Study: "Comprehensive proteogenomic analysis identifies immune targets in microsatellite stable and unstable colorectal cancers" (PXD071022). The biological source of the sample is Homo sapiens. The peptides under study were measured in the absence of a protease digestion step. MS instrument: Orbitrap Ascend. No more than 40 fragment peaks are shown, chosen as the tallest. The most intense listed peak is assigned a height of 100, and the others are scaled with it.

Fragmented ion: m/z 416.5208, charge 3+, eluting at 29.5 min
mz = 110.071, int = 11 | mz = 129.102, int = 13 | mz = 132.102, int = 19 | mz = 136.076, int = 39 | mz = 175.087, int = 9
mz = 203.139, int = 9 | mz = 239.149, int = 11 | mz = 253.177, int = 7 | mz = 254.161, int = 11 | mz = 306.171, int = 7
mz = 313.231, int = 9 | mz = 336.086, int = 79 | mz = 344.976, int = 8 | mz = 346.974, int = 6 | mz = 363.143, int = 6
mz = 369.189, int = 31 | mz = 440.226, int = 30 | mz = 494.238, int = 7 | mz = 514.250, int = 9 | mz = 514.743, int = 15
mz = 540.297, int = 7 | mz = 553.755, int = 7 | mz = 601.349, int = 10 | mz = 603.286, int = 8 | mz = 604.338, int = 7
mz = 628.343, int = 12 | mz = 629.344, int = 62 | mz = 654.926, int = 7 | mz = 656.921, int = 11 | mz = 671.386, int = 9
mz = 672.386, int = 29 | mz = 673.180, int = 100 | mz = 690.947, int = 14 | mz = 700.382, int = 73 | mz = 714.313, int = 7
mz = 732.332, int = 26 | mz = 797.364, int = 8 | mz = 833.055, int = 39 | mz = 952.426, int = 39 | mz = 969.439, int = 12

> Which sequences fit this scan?
RPDAYEHTQM [0.99]

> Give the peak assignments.
136.076 imm(Y), 952.426 b8-H2O, 369.189 b3, 440.226 b4, 732.332 b6, 110.071 imm(H), 254.161 b2, 603.286 b5